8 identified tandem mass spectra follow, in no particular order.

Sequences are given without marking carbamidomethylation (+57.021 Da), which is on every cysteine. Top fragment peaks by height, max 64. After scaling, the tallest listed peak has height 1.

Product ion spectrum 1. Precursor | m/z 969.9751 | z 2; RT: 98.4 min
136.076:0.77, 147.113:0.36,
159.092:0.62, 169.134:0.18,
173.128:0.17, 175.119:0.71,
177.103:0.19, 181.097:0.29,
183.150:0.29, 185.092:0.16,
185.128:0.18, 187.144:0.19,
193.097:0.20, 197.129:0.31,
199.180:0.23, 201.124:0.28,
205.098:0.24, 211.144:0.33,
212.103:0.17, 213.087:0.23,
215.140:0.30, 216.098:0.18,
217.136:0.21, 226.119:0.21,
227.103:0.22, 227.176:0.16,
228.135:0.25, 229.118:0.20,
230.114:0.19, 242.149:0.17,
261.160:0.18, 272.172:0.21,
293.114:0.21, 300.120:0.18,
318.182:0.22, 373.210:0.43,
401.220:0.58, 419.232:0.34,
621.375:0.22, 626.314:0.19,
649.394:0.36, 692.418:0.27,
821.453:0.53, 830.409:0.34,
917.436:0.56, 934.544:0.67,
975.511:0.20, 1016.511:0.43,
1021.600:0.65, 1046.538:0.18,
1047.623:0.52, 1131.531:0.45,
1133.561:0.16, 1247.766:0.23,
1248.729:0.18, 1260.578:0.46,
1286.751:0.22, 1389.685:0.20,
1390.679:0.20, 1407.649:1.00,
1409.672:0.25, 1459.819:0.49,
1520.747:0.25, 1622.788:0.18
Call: GFLTIFEDVSGFGAWHR
Posterior probability: 0.99
Measured neutral mass: 1937.936 Da
Matched peaks: y12 at 1407.649 | y1 at 175.119 | immonium W at 159.092 | b4-H2O at 401.220 | y8 at 917.436 | y11 at 1260.578 | y10 at 1131.531 | y9 at 1016.511 | y7 at 830.409 | b4 at 419.232 | y13 at 1520.747 | b2 at 205.098 | b3 at 318.182 | y5 at 626.314 | a2 at 177.103

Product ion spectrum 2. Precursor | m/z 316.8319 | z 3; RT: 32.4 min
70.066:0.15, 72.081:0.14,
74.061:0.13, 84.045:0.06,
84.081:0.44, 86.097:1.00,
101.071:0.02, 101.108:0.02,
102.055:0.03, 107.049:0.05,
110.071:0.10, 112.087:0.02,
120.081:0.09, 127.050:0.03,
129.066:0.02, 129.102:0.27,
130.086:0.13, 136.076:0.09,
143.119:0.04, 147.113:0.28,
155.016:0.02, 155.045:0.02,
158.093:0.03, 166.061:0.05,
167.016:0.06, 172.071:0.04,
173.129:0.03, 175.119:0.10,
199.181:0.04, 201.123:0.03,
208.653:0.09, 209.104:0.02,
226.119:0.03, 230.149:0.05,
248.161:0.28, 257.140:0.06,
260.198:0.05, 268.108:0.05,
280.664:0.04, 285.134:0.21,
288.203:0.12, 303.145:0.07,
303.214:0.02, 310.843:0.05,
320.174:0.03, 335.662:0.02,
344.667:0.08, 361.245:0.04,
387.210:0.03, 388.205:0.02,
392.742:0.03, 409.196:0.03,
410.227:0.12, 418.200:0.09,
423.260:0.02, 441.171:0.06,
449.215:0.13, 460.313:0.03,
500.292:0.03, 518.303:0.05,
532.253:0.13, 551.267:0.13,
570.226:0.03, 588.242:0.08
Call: LFHSTDTK
Posterior probability: 0.99
Measured neutral mass: 947.474 Da
Matched peaks: immonium L/I at 86.097 | immonium K-NH3 at 84.081 | y2 at 248.161 | y1 at 147.113 | y1-H2O at 129.102 | internal-FH at 285.134 | y1++ at 74.061 | y1-NH3 at 130.086 | y5 at 551.267 | immonium H at 110.071 | immonium F at 120.081 | y7++ at 418.200 | y6++ at 344.667 | internal-FH-CO at 257.140 | internal-HSTD at 441.171 | y2-H2O at 230.149 | y7-H2O++ at 409.196 | y6-H2O++ at 335.662 | immonium K at 101.108

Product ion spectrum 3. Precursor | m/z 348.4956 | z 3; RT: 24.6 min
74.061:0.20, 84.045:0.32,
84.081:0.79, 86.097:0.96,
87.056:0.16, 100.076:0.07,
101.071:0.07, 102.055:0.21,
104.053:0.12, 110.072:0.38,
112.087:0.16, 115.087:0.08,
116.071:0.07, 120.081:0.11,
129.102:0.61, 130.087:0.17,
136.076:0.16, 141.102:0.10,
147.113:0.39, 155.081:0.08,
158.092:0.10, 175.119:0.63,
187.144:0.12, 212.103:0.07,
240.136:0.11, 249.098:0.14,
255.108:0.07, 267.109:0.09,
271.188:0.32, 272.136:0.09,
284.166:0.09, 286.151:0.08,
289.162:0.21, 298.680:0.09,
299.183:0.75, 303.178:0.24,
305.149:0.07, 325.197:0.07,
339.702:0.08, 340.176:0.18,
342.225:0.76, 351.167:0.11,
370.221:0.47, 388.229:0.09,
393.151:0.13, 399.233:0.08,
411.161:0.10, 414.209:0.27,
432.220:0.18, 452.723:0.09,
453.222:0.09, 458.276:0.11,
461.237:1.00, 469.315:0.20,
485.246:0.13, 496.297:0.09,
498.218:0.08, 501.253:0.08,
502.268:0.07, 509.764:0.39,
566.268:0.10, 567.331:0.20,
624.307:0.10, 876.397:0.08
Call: EHSGMNVNR
Posterior probability: 0.99
Measured neutral mass: 1042.465 Da
Matched peaks: y1 at 175.119 | y3-H2O at 370.221 | immonium H at 110.072 | immonium E-H2O at 84.045 | a1 at 102.055 | y2 at 289.162 | immonium R-NH3 at 112.087 | immonium N at 87.056 | b2-H2O at 249.098 | y4-NH3 at 485.246 | b4-H2O at 393.151 | immonium M at 104.053 | y1-NH3 at 158.092 | b4 at 411.161 | y2-NH3 at 272.136 | b2 at 267.109 | y3 at 388.229 | y4 at 502.268

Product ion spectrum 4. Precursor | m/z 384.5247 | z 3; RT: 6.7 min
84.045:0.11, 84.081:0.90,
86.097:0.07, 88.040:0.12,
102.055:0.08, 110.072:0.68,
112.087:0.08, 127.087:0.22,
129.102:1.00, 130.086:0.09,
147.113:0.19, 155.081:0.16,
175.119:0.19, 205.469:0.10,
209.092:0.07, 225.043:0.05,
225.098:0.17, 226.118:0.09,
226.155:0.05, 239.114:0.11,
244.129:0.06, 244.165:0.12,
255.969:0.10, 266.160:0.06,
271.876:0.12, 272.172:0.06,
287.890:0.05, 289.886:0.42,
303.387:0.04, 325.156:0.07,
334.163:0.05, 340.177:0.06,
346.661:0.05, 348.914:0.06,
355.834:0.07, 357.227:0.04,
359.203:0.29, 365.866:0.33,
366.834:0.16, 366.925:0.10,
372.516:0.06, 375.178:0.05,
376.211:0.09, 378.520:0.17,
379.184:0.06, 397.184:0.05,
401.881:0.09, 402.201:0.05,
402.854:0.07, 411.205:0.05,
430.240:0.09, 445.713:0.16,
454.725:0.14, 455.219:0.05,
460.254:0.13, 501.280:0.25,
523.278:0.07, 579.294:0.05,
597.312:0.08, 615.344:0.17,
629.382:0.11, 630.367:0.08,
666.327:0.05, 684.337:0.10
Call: DKSHSHTPSR
Posterior probability: 0.99
Measured neutral mass: 1150.552 Da
Matched peaks: immonium K-NH3 at 84.081 | immonium H at 110.072 | y3 at 359.203 | y1 at 175.119 | prec-H2O+++ at 378.520 | b8++ at 445.713 | y8++ at 454.725 | y4 at 460.254 | a1 at 88.040 | y6 at 684.337 | b2-H2O at 226.118 | y5 at 597.312 | immonium R-NH3 at 112.087 | b2 at 244.129 | y7-H2O++ at 402.201 | y6-NH3++ at 334.163 | y5-H2O at 579.294 | y7++ at 411.205 | b7++ at 397.184 | b6++ at 346.661 | y6-H2O at 666.327

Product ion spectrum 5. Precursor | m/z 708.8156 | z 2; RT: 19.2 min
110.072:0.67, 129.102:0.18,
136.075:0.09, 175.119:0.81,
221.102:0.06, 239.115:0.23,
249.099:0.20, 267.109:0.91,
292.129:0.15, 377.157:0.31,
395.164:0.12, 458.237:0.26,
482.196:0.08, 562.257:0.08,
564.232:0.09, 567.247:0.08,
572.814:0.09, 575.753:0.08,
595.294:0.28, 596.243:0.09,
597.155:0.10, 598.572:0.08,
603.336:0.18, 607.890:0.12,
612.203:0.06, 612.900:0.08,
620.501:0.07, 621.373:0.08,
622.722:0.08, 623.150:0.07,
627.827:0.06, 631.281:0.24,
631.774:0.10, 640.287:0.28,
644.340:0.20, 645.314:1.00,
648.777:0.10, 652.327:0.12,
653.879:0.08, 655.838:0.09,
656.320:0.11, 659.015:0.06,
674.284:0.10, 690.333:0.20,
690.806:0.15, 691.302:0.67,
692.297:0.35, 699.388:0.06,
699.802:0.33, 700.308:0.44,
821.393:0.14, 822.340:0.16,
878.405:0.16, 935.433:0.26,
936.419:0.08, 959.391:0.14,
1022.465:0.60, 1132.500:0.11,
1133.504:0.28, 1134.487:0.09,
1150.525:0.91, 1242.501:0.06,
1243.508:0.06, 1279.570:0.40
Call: HEQSGGPEHGPER
Posterior probability: 0.99
Measured neutral mass: 1415.617 Da
Matched peaks: b2 at 267.109 | y11 at 1150.525 | y1 at 175.119 | immonium H at 110.072 | y10 at 1022.465 | prec-NH3++ at 700.308 | y12 at 1279.570 | b3-H2O at 377.157 | y11-NH3 at 1133.504 | y5 at 595.294 | y12++ at 640.287 | y9 at 935.433 | y4 at 458.237 | y12-H2O++ at 631.281 | a2 at 239.115 | b2-H2O at 249.099 | y8 at 878.405 | b8 at 822.340 | y7 at 821.393 | b9 at 959.391 | b3 at 395.164 | y12-NH3++ at 631.774 | b6 at 596.243 | b4 at 482.196 | y11-NH3++ at 567.247 | b12 13C at 1243.508 | b12 at 1242.501

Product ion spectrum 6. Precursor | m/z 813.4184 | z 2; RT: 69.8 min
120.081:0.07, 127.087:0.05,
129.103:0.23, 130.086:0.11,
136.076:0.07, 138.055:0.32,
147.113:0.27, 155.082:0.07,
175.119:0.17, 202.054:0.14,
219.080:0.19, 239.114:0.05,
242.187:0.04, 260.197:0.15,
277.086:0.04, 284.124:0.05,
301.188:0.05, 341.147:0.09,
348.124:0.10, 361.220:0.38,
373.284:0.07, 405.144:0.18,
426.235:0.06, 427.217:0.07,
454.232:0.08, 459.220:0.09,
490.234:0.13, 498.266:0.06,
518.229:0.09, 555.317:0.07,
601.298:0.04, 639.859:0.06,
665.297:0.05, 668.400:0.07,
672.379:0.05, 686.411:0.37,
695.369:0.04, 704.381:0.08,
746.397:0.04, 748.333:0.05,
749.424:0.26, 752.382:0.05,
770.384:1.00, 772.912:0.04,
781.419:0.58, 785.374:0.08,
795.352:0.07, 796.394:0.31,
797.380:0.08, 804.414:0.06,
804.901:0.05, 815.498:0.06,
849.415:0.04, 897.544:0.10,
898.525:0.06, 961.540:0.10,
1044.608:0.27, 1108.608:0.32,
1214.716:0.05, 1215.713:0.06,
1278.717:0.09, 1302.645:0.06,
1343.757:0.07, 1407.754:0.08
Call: AM[Oxidation]EGIFM[Oxidation]KPSELLK
Posterior probability: 0.99
Measured neutral mass: 1624.822 Da
Matched peaks: prec-CH4SO++ at 781.419 | y6 at 686.411 | y9 at 1108.608 | y9-CH4SO at 1044.608 | y1 at 147.113 | y1-H2O at 129.103 | b2 at 219.080 | b4 at 405.144 | y2 at 260.197 | a5 at 490.234 | y1-NH3 at 130.086 | y8-CH4SO at 897.544 | y8 at 961.540 | b3 at 348.124 | y11 at 1278.717 | b5 at 518.229 | b4-CH4SO at 341.147 | y12 at 1407.754 | b5-CH4SO at 454.232 | y12++ at 704.381 | b2-CH4SO at 155.082 | y3 at 373.284 | internal-PSEL at 427.217 | immonium F at 120.081 | y6-H2O at 668.400 | y12-CH4SO at 1343.757 | prec-H2O++ at 804.414 | y11++ at 639.859 | y11-CH4SO 13C at 1215.713 | b12-CH4SO at 1302.645 | y12-CH4SO++ at 672.379 | y11-CH4SO at 1214.716 | prec-NH3++ at 804.901 | b6 at 665.297 | b7-CH4SO at 748.333 | b3-CH4SO at 284.124 | y2-H2O at 242.187 | b6-CH4SO at 601.298

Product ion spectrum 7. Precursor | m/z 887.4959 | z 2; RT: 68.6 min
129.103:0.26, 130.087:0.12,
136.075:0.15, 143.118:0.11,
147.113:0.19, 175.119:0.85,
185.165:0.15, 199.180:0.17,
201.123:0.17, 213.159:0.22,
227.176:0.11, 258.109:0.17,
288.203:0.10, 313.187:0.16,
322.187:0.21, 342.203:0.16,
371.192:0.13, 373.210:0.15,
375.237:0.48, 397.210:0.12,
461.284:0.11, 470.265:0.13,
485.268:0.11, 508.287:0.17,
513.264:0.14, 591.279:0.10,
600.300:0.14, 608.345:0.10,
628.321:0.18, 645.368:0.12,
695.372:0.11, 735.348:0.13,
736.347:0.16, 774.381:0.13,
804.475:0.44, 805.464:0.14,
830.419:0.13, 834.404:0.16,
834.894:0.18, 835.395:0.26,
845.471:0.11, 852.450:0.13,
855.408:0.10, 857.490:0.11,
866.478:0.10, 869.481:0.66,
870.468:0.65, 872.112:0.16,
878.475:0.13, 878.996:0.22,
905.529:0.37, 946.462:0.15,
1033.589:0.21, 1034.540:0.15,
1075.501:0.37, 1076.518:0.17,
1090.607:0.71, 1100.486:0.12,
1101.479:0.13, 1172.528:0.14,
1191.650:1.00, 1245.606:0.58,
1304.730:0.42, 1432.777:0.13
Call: VLEQLTGQTPVFSKAR
Posterior probability: 0.99
Measured neutral mass: 1772.977 Da
Matched peaks: y11 at 1191.650 | y1 at 175.119 | y10 at 1090.607 | b8 at 869.481 | y7 at 804.475 | y12 at 1304.730 | y8 at 905.529 | prec-NH3++ at 878.996 | b2 at 213.159 | y9 at 1033.589 | internal-EQ at 258.109 | y9-H2O++ at 508.287 | b3 at 342.203 | a2 at 185.165 | b4 at 470.265 | y13 at 1432.777 | prec-H2O++ at 878.475 | b8-NH3 at 852.450 | internal-LEQ at 371.192 | y4 at 461.284 | y5 at 608.345

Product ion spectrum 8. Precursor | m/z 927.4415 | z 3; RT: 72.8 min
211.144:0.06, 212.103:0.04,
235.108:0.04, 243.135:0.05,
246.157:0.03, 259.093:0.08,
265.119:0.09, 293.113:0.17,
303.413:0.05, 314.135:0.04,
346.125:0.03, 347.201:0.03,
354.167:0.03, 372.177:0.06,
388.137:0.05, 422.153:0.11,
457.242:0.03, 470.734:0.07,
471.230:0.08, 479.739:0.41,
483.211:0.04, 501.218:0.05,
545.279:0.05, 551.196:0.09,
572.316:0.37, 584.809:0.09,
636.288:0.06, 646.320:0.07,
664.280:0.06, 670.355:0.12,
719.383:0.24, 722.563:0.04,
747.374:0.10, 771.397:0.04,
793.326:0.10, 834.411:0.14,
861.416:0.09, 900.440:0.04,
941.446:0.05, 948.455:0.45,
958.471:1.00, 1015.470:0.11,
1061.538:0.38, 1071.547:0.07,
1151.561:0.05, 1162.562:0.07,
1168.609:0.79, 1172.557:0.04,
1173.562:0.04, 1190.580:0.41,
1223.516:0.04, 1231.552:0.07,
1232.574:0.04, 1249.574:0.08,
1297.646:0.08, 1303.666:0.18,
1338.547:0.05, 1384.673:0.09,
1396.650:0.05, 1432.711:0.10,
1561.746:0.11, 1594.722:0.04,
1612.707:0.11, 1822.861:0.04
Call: NKDVNVTEDFSFSEPLPNTTNQQR
Posterior probability: 0.99
Measured neutral mass: 2779.303 Da
Matched peaks: y8 at 958.471 | y10 at 1168.609 | y8++ at 479.739 | b6 at 670.355 | b14 at 1612.707 | b9 at 1015.470 | y6 at 747.374 | y10++ at 584.809 | y7 at 861.416 | y12 at 1384.673 | y8-NH3++ at 471.230 | y11 at 1297.646 | b11 at 1249.574 | y8-H2O++ at 470.734 | y9 at 1071.547 | b11-H2O at 1231.552 | y20++ at 1162.562 | y5 at 646.320 | internal-PL at 211.144 | y4 at 545.279 | y8-NH3 at 941.446 | y10-NH3 at 1151.561 | b12 at 1396.650 | b14-H2O at 1594.722 | b16 at 1822.861 | b8 at 900.440 | internal-SEP at 314.135 | internal-PN at 212.103 | internal-FS at 235.108 | b7 at 771.397 | internal-TED at 346.125 | b4 at 457.242

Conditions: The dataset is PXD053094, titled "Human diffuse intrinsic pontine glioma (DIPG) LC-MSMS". Sample origin: Homo sapiens. Sample conditions: material: anti-Flag immunoprecipitate from whole-cell lysate; extract: Flag affinity pull-down, SDS-PAGE gel bands. Cleavage enzyme: trypsin. The measurements used Q Exactive HF as the mass spectrometer and HCD for fragmentation.